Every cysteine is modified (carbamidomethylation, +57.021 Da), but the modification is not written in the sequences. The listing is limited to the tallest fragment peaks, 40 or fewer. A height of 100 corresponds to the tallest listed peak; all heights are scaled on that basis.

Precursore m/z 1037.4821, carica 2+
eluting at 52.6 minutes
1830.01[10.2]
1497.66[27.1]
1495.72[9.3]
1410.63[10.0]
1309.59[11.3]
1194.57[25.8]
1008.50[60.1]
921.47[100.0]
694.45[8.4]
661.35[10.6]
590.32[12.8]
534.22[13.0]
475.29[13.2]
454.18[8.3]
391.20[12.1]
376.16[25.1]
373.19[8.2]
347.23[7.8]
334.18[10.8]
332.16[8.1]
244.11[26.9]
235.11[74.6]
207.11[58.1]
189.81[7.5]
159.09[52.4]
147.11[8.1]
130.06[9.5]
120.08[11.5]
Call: SFVGWSTDWSPYADQSIK, probability 99%
Modifications: none
Molecular formula: C96H132N22O30
Mass error: +0.8 ppm
Share of listed intensity explained: 80%
Bonds covered: 12 of 17
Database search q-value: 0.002
Protein: Angiotensin-converting enzyme 2 (ACE2, Q9BYF1)
Residues: 602-619
Observed mass: 2072.950 Da
Specificity: one end was not made by the enzyme
Order taken from the database: S1-F2, W5-T7, P11-Y12, S16-I17
Matched peaks:
y1	147.11
y3	347.23
y4	475.29
y5	590.32
y6	661.35
y8	921.47
y9	1008.50
y10	1194.57
y11	1309.59
b2	235.11
b3	334.18
b4	391.20
b4-H2O	373.19
a2	207.11
GW internal	244.11
PYA internal	332.16
imm F	120.08
imm W	159.09

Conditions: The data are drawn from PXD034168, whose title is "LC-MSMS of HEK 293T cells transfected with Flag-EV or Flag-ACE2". The sample material stems from Homo sapiens. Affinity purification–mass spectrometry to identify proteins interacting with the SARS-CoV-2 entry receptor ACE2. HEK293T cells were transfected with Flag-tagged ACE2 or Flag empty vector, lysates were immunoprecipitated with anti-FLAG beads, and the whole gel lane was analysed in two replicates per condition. Conditions of this sample: strain: HEK293T; material: cell lysate; genotype: Flag-ACE2 overexpression; treatment: bait: Flag-ACE2; extract: anti-FLAG M2 immunoprecipitation, whole gel lane. Digest: trypsin. Run on Q Exactive HF, fragmented with HCD.